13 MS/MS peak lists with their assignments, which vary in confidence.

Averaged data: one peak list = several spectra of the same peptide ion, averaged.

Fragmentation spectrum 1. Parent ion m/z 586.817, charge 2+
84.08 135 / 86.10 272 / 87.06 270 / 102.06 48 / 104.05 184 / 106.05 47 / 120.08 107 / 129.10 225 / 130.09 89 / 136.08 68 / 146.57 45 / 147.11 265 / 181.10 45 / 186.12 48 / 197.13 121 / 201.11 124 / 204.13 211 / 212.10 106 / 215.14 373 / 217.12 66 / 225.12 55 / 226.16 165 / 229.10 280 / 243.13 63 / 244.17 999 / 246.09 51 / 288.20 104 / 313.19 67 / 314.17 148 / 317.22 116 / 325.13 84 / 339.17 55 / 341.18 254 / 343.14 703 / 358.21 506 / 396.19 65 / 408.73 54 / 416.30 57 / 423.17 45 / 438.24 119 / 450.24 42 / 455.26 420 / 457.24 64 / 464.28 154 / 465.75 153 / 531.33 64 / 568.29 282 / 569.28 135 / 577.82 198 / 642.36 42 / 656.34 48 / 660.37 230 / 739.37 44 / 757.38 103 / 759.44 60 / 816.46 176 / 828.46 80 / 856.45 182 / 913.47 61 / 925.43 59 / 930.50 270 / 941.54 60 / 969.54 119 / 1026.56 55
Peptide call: EINGVEDRLK
Probability: 0.99
Fragment matches:
147.11 → y1
416.30 → y3
531.33 → y4
660.37 → y5
759.44 → y6
816.46 → y7
408.73 → y7++
930.50 → y8
465.75 → y8++
243.13 → b2
129.10 → y1-H2O
130.09 → y1-NH3
642.36 → y5-H2O
225.12 → b2-H2O
339.17 → b3-H2O
396.19 → b4-H2O
102.06 → a1
215.14 → a2
577.82 → precursor-H2O++
84.08 → K-NH3 immonium
86.10 → L/I immonium
87.06 → N immonium

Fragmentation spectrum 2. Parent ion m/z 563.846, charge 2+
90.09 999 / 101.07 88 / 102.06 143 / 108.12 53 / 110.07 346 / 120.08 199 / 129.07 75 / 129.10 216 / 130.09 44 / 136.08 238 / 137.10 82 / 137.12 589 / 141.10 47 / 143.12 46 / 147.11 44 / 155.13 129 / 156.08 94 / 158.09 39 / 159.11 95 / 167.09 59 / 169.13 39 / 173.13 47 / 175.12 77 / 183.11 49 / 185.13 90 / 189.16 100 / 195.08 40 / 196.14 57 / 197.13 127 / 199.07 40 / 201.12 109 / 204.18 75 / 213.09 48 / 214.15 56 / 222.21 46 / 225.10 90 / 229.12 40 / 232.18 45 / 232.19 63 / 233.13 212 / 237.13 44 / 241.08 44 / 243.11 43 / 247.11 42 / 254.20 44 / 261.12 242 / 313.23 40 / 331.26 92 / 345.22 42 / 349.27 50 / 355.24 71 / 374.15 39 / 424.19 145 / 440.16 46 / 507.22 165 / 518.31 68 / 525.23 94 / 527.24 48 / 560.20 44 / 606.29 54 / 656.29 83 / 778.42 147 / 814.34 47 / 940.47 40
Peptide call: K(+8)LVPYYTVK(+8)
Probability: 0.90
Fragment matches:
155.13 → y1
254.20 → y2
355.24 → y3
518.31 → y4
778.42 → y6
349.27 → b3
137.12 → y1-H2O
232.19 → b2-H2O
331.26 → b3-H2O
222.21 → a2
136.08 → Y immonium

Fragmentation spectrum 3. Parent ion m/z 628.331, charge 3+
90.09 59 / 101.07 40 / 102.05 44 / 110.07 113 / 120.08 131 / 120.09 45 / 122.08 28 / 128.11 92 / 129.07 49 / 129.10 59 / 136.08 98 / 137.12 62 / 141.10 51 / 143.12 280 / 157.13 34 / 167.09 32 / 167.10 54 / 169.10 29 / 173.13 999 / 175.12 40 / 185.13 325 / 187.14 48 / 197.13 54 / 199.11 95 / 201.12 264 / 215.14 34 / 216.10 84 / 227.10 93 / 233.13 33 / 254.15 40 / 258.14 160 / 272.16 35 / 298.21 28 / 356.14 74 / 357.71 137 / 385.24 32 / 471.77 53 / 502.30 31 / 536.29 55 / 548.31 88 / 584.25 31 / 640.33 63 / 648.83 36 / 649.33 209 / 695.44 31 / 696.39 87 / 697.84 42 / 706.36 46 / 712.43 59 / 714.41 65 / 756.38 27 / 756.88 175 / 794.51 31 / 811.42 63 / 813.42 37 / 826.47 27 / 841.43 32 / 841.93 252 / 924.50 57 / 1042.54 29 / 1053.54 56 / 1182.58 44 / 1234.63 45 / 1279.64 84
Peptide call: SLGITNPEEIDR(+10)YSLR(+10)
Probability: 0.99
Fragment matches:
185.13 → y1
298.21 → y2
385.24 → y3
548.31 → y4
714.41 → y5
357.71 → y5++
471.77 → y7++
536.29 → y8++
649.33 → y10++
706.36 → y11++
756.88 → y12++
813.42 → y13++
841.93 → y14++
201.12 → b2
258.14 → b3
1279.64 → y10-H2O
640.33 → y10-H2O++
697.84 → y11-NH3++
173.13 → a2
187.14 → internal-IT-CO
197.13 → internal-IT-H2O
199.11 → internal-PE-CO
215.14 → internal-IT
216.10 → internal-TN
227.10 → internal-PE
254.15 → internal-GIT-H2O
272.16 → internal-GIT
356.14 → internal-PEE
584.25 → internal-PEEID
102.05 → E immonium
136.08 → Y immonium

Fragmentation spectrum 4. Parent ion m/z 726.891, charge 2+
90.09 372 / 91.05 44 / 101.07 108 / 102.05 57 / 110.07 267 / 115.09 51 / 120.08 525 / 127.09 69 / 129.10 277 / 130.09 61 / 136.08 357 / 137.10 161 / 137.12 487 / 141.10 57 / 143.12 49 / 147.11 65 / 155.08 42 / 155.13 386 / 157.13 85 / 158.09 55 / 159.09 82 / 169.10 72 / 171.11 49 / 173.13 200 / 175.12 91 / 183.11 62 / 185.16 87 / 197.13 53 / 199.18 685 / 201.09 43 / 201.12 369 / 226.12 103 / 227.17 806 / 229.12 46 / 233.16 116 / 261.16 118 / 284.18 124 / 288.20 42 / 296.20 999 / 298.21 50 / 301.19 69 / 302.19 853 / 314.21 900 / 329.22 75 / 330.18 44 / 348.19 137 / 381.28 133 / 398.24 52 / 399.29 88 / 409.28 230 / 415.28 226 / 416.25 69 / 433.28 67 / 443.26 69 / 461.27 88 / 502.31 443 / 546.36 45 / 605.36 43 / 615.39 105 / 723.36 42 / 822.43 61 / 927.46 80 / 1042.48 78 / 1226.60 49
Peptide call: IIAIDNSPAMIER(+10)
Probability: 0.90
Fragment matches:
927.46 → y8
1042.48 → y9
1226.60 → y11
227.17 → b2
298.21 → b3
199.18 → a2
102.05 → E immonium

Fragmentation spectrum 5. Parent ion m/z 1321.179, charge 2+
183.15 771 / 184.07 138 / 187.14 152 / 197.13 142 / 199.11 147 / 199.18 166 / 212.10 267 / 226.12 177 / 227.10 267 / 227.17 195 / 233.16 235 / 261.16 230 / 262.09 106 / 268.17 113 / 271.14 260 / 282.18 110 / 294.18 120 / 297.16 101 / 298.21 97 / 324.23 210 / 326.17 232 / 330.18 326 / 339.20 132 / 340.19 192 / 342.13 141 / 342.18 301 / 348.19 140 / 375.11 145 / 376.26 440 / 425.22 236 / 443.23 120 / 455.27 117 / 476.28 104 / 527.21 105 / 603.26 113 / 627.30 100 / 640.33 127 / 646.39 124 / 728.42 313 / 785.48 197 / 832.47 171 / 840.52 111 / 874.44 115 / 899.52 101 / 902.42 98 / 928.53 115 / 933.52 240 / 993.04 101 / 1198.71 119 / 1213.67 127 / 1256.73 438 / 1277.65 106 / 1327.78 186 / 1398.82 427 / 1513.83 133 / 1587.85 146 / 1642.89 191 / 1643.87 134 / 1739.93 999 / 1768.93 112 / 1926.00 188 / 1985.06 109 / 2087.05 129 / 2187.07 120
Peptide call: IPIMTC(cam)WPEDAAPLITWGLTVTR
Probability: 0.99
Fragment matches:
476.28 → y4
646.39 → y6
832.47 → y7
933.52 → y8
1256.73 → y11
1327.78 → y12
1398.82 → y13
1513.83 → y14
1642.89 → y15
1739.93 → y16
1926.00 → y17
2187.07 → y19
324.23 → b3
455.27 → b4
902.42 → b7
183.15 → a2
874.44 → a7
282.18 → internal-APL
342.13 → internal-PED
342.18 → internal-PIM
443.23 → internal-PIMT
603.26 → internal-PIMTC(cam)
1643.87 → y15 isotope

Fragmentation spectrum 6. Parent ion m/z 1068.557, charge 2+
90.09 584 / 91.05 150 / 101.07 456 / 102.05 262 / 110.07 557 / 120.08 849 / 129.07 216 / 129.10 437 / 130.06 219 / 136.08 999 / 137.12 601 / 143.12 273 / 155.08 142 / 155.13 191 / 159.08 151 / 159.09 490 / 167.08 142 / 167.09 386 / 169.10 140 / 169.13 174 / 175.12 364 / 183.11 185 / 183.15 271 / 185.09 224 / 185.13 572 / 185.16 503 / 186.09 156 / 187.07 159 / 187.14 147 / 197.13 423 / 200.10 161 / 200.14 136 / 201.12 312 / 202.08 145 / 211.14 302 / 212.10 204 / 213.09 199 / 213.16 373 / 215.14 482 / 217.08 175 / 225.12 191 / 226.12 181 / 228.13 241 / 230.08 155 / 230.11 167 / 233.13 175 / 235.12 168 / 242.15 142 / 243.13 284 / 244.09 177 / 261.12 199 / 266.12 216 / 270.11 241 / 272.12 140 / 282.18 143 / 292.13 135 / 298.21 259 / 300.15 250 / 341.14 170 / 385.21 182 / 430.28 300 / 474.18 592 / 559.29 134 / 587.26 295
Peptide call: IDGILLDLGVSSPQLDDAER(+10)
Probability: 0.60
Fragment matches:
185.13 → y1
385.21 → y3
201.12 → a2
101.07 → Q immonium
102.05 → E immonium

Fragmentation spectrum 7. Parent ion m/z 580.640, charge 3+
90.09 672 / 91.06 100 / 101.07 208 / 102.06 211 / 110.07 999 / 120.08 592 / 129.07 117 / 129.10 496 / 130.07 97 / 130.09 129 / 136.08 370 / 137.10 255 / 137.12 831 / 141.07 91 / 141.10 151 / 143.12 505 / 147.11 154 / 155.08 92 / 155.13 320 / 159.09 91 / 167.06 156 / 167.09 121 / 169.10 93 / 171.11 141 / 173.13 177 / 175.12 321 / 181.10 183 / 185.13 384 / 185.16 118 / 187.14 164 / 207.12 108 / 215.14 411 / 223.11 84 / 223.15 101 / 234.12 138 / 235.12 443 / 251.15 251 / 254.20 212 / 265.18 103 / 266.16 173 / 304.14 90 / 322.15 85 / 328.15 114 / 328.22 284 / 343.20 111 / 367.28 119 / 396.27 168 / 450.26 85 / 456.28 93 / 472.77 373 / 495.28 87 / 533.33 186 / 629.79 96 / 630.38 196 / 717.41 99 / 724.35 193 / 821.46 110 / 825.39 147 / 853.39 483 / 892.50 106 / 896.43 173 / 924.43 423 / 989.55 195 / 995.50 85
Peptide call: VAER(+10)EEEAVSPHLQK(+8)
Probability: 0.99
Fragment matches:
155.13 → y1
396.27 → y3
533.33 → y4
630.38 → y5
717.41 → y6
171.11 → b2
724.35 → b6
853.39 → b7
924.43 → b8
137.12 → y1-H2O
265.18 → y2-H2O
266.16 → y2-NH3
143.12 → a2
825.39 → a7
896.43 → a8
304.14 → internal-SPH-H2O
322.15 → internal-SPH
101.07 → Q immonium
102.06 → E immonium
110.07 → H immonium

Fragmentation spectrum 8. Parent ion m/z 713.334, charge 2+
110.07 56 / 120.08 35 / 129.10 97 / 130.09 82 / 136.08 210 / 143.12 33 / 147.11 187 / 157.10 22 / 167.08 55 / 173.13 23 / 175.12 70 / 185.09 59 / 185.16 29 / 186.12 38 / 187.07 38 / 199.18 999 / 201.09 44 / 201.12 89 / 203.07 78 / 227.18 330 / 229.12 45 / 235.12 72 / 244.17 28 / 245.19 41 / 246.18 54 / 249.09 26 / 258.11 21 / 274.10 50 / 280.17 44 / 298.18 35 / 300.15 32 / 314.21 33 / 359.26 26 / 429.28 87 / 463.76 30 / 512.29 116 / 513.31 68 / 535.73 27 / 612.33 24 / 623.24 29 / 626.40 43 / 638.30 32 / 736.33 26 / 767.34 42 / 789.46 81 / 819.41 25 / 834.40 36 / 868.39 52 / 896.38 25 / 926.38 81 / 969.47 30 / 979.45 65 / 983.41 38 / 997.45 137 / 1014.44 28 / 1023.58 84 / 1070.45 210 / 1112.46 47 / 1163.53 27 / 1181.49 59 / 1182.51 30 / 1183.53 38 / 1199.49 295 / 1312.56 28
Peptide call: LLSDTEC(gsh)LVK
Probability: 0.99
Fragment matches:
147.11 → y1
246.18 → y2
359.26 → y3
767.34 → y4
896.38 → y5
1112.46 → y7
1199.49 → y8
1312.56 → y9
227.18 → b2
314.21 → b3
129.10 → y1-H2O
130.09 → y1-NH3
199.18 → a2
173.13 → internal-LS-CO
201.12 → internal-LS
203.07 → internal-SD

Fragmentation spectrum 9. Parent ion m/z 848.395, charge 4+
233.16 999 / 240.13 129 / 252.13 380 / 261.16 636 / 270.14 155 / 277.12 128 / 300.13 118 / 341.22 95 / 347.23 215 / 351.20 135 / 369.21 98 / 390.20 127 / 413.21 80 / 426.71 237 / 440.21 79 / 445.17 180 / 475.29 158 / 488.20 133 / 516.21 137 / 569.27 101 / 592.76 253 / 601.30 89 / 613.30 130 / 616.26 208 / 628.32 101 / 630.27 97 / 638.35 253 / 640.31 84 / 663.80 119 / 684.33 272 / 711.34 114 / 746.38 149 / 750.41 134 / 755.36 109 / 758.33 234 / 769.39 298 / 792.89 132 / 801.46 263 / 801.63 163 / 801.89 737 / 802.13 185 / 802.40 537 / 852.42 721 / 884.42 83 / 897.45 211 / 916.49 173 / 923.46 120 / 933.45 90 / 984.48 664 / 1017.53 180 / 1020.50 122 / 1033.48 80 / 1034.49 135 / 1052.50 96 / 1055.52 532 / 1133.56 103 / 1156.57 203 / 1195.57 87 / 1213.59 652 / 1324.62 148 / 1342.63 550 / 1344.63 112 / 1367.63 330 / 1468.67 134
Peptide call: PYLFC(cam)GDTLFSGGC(cam)GRLFEGTASQMYQSLK
Probability: 0.90
Fragment matches:
347.23 → y3
475.29 → y4
638.35 → y5
769.39 → y6
897.45 → y7
984.48 → y8
1055.52 → y9
1156.57 → y10
1213.59 → y11
1342.63 → y12
1195.57 → y11-H2O
1324.62 → y12-H2O
792.89 → y14-H2O++
390.20 → internal-LFE

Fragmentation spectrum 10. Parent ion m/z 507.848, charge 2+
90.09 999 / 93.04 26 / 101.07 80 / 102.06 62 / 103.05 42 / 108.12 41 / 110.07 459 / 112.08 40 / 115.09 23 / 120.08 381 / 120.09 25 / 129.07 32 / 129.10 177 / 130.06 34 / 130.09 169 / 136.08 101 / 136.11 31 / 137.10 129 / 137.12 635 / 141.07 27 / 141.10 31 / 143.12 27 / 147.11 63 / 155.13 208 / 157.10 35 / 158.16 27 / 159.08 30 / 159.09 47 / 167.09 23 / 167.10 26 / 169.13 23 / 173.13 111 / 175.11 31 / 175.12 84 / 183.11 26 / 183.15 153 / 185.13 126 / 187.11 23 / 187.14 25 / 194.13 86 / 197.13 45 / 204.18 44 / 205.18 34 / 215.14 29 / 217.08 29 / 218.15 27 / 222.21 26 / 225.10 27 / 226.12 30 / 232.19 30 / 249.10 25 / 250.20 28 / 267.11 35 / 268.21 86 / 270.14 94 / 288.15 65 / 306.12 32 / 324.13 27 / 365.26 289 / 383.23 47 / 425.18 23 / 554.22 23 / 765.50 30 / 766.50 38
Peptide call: K(+8)ITVSIPLK(+8)
Probability: 0.90
Fragment matches:
155.13 → y1
268.21 → y2
365.26 → y3
765.50 → y7
250.20 → b2
137.12 → y1-H2O
232.19 → b2-H2O
222.21 → a2

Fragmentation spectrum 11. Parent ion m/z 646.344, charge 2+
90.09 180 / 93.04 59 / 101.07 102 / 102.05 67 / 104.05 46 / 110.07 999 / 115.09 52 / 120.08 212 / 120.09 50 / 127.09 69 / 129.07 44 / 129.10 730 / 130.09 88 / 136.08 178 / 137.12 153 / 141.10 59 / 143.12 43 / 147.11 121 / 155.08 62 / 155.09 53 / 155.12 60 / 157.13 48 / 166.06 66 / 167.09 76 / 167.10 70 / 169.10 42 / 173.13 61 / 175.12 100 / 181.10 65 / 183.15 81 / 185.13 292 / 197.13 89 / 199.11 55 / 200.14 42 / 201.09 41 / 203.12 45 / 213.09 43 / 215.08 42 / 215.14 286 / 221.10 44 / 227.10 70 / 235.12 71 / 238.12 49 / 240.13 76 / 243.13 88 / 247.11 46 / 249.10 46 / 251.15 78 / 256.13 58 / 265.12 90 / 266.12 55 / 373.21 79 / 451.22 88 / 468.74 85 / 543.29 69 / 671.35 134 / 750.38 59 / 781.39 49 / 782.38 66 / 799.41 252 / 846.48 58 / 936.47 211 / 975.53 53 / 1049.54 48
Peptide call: EIIHQQMGGLR(+10)
Probability: 0.99
Fragment matches:
185.13 → y1
543.29 → y5
671.35 → y6
799.41 → y7
936.47 → y8
468.74 → y8++
1049.54 → y9
243.13 → b2
782.38 → y7-NH3
102.05 → a1
215.14 → a2
101.07 → Q immonium
104.05 → M immonium
110.07 → H immonium

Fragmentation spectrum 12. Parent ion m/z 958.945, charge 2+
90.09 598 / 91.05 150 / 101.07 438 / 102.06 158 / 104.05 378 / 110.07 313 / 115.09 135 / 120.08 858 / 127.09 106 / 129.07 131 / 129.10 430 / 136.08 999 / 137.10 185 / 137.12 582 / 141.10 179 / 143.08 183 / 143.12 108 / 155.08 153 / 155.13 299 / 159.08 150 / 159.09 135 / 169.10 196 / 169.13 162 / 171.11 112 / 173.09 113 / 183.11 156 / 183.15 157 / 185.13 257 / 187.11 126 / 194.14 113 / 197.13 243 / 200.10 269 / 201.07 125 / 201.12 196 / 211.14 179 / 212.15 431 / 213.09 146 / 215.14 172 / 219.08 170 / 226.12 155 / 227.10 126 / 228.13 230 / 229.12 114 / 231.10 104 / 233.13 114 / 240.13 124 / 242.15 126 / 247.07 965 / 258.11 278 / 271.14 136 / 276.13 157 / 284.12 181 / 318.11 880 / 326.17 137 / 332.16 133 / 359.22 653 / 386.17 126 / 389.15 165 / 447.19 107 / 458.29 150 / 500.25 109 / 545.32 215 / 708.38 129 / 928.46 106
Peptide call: MDAAQLTEEGYYSVFGK(+8)
Probability: 0.99
Fragment matches:
155.13 → y1
212.15 → y2
359.22 → y3
458.29 → y4
545.32 → y5
708.38 → y6
928.46 → y8
247.07 → b2
318.11 → b3
389.15 → b4
137.12 → y1-H2O
194.14 → y2-H2O
219.08 → a2
115.09 → internal-AA-CO
143.08 → internal-AA
169.10 → internal-SV-H2O
187.11 → internal-SV
197.13 → internal-LT-H2O
200.10 → internal-AQ
213.09 → internal-TE-H2O
215.14 → internal-LT
231.10 → internal-TE
242.15 → internal-QL
258.11 → internal-DAA
271.14 → internal-AAQ
386.17 → internal-DAAQ
101.07 → Q immonium
102.06 → E immonium
104.05 → M immonium
120.08 → F immonium
136.08 → Y immonium

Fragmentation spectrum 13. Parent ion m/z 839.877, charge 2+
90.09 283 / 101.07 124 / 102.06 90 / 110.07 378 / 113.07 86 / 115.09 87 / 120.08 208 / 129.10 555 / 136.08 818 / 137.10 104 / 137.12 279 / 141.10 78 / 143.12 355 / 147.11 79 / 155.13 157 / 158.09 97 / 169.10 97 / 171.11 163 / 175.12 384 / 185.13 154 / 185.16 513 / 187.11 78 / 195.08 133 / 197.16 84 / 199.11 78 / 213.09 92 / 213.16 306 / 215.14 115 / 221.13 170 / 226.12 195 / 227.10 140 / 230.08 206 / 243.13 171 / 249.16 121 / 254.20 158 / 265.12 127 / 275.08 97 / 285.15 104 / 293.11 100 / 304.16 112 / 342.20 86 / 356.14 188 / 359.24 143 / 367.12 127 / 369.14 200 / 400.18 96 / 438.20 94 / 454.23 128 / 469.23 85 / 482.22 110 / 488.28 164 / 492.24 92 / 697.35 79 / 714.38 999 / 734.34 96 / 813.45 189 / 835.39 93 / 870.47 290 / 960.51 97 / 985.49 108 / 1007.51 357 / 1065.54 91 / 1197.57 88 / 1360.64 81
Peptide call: GLNDVNC(cam)ATSYDDVK(+8)
Probability: 0.99
Fragment matches:
155.13 → y1
254.20 → y2
734.34 → y6
835.39 → y7
171.11 → b2
285.15 → b3
400.18 → b4
137.12 → y1-H2O
482.22 → b5-NH3
143.12 → a2
136.08 → Y immonium

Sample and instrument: Sample: Escherichia coli. Fragmented using HCD.